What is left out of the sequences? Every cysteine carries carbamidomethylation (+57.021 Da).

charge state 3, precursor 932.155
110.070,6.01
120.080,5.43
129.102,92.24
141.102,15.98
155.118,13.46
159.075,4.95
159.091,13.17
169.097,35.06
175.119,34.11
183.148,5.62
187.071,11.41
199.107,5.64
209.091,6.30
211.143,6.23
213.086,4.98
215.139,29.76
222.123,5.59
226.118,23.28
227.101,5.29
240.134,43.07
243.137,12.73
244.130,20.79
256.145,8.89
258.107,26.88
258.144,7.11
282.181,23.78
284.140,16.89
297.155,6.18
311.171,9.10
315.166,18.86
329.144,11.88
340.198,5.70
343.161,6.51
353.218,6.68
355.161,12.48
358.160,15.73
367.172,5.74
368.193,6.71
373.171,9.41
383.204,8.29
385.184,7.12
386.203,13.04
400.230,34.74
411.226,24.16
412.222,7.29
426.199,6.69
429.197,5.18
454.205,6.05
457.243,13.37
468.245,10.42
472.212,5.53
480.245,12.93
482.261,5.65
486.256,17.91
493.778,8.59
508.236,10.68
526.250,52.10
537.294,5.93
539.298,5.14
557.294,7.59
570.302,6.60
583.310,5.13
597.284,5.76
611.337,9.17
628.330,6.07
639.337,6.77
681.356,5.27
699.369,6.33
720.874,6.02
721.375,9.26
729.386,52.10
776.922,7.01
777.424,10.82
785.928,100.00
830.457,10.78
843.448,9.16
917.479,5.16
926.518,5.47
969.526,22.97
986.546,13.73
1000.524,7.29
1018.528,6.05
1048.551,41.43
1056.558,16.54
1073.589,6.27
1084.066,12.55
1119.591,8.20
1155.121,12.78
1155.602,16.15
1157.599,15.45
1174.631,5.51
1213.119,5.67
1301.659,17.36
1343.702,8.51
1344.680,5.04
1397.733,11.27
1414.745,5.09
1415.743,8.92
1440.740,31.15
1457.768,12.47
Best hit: LEKDAAAPALEDLPWTSPGYLRPQR (99%)
Mods: none | Share of listed intensity explained: 77%
Peak assignments: 141.102 int. AP-CO, 159.075 int. DA-CO, 159.091 W immonium, 169.097 int. AP, 175.119 y1, 183.148 int. LP-CO, 187.071 int. DA, 211.143 int. LP, 215.139 a2, 226.118 int. PQ, 240.134 int. AAP, 243.137 b2, 244.130 int. KD, 256.145 int. PW-CO, 258.107 int. DAA, 258.144 int. EK, 282.181 int. PAL, 284.140 int. PW, 311.171 int. AAAP, 315.166 int. KDA, 329.144 int. DAAA, 343.161 int. TSPG, 353.218 b3-H2O, 355.161 int. EKD-H2O, 358.160 int. LED, 373.171 int. EKD, 383.204 y3-NH3, 385.184 int. PWT, 386.203 int. KDAA, 400.230 y3, 411.226 int. PALE, 429.197 int. ALED, 468.245 b4-H2O, 482.261 b10-NH3^2+, 486.256 b4, 493.778 y8^2+, 526.250 int. PALED, 537.294 y9^2+, 539.298 y4-NH3, 557.294 b5, 628.330 b6, 639.337 int. PALEDL, 681.356 b7-H2O, 699.369 b7, 720.874 y12-NH3^2+, 721.375 y12-NH3^2+ 13C, 729.386 y12^2+, 776.922 y13-H2O^2+, 777.424 y13-NH3^2+, 785.928 y13^2+, 843.448 y14^2+, 969.526 y8-NH3, 986.546 y8, 1048.551 y18^2+, 1056.558 y9-NH3, 1073.589 y9, 1084.066 y19^2+, 1119.591 y20^2+, 1155.121 y21^2+, 1157.599 y10-NH3, 1174.631 y10, 1301.659 b24-H2O^2+, 1343.702 y11-NH3, 1397.733 prec^2+, 1440.740 y12-NH3, 1457.768 y12

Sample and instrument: Sample details: run type: standard. The peptide ions were fragmented by HCD. These are synthetic peptides, not a digest.